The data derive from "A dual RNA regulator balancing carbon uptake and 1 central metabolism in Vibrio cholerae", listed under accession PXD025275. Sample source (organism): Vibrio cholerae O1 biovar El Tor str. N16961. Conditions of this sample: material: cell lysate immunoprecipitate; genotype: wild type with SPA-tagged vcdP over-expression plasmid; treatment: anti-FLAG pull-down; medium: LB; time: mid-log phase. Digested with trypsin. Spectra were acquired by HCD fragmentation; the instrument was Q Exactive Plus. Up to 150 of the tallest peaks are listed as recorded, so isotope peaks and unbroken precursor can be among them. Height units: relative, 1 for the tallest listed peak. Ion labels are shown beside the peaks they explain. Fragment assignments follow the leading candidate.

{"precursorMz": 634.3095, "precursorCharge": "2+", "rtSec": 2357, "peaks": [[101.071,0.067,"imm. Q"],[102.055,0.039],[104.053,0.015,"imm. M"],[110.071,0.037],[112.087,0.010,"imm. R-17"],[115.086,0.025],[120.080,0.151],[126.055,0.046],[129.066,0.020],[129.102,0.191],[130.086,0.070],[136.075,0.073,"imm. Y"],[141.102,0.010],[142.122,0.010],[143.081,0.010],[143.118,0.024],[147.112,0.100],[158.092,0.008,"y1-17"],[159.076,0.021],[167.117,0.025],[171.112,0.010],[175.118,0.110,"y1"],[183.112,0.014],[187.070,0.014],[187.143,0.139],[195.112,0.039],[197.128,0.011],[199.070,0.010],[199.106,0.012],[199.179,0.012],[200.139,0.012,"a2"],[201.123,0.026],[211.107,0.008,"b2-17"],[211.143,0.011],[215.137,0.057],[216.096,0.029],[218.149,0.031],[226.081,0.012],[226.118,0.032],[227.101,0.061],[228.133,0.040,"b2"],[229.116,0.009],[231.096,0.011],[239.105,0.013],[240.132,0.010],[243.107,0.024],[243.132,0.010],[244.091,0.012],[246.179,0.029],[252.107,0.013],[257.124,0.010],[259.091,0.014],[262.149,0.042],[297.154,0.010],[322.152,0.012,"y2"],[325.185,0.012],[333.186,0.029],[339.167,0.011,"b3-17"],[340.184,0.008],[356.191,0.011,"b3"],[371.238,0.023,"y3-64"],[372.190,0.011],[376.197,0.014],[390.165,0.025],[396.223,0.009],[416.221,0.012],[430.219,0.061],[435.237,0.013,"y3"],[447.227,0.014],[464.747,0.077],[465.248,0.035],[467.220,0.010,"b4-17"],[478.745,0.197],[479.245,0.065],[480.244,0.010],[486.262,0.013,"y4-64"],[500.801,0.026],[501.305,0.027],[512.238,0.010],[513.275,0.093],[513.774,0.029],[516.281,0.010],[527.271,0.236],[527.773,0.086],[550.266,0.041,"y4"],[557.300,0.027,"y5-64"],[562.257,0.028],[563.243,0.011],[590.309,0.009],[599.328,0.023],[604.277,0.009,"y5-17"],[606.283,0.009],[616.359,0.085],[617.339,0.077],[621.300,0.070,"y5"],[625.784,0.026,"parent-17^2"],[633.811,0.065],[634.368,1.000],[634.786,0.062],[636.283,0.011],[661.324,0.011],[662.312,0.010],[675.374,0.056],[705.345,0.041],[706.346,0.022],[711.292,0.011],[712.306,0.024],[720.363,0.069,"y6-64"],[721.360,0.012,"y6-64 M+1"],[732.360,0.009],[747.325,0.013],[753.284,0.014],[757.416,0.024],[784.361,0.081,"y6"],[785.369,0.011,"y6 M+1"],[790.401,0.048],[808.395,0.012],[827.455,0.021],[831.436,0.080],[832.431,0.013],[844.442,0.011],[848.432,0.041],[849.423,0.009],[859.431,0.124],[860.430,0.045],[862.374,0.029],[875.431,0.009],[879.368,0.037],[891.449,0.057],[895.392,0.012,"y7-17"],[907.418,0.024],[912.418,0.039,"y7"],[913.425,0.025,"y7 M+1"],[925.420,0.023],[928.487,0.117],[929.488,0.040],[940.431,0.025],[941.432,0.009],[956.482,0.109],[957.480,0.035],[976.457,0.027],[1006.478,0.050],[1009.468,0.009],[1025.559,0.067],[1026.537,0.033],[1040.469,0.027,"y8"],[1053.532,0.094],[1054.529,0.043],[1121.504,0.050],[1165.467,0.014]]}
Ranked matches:
1. INQQYADLM[+15.9949]R (probable)
Backbone bonds with an ion: 8 of 9; Protein match: RNA polymerase sigma-54 factor (VC_2529, Q9KP49); Location: 311-320; Species: Vibrio cholerae; Measured neutral mass: 1266.604 Da; Stretches of unproven order: I1-N2